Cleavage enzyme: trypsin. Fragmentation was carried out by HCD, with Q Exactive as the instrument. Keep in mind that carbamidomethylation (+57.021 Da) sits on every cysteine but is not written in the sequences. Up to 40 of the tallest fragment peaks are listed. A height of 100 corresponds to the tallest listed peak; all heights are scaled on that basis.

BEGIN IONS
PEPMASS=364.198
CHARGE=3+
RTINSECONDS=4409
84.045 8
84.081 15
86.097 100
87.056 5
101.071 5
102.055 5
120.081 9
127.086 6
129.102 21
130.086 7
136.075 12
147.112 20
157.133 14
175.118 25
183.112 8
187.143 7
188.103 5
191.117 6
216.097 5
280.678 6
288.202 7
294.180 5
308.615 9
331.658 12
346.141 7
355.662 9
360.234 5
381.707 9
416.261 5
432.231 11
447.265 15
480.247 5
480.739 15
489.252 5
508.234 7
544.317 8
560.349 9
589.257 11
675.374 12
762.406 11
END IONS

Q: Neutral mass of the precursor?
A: It is 1089.572 Da, since (m/z − 1.00728) × 3 gives that value.

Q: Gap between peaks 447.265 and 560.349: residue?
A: Measured gap 113.084 versus residue mass 113.084: a match to leucine or isoleucine (L/I).

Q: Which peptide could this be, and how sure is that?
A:
- LNTSDLSGKR (very strong)

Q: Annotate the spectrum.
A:
- imm(K-NH3), 84.081
- imm(L/I), 86.097
- imm(N), 87.056
- y_1, 175.118
- int NT-CO, 188.103
- int NT, 216.097
- y_5(2+), 280.678
- y_3, 360.234
- y_7(2+), 381.707
- y_8(2+), 432.231
- y_4, 447.265
- y_9-H2O(2+), 480.247
- y_9-NH3(2+), 480.739
- y_9(2+), 489.252
- y_5, 560.349
- y_6, 675.374
- y_7, 762.406

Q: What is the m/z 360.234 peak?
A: What appears at m/z 360.234 is y_3, namely the last 3 residues (GKR), charge 1+.

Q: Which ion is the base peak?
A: The peak at m/z 86.097 is the ion imm(L/I), which here means the immonium ion of leucine or isoleucine.

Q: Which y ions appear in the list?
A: y1, y3, y4, y5, y6, y7, y8 and y9.

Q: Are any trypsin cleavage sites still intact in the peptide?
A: Number missed: 1, directly after K9.